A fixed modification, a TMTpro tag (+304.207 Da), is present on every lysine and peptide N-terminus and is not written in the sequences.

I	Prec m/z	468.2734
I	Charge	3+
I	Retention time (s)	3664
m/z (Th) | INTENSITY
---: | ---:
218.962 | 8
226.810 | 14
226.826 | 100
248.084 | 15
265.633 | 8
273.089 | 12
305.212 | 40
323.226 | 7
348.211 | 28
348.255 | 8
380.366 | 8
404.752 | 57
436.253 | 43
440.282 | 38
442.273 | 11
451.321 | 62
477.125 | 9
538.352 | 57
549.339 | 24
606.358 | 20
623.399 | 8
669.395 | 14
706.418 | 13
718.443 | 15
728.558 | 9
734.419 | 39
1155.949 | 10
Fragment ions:
451.321: y1+ +K
538.352: y2+ +S
669.395: y3+ +M
436.253: b1+ +M
549.339: b2+ +L
606.358: b3+ +G
734.419: b4+ +Q
305.212: cleaved tag
Likeliest peptide: MLGQMSK
Assignment confidence: 99%
Runners-up: none
Calculated monoisotopic mass: 1401.7969 Da
Mass error: +1.0 ppm
Share of listed intensity explained: 44%
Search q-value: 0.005
Neutral mass: 1401.798 Da

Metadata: Digestion: trypsin. MS used: Orbitrap Fusion Lumos.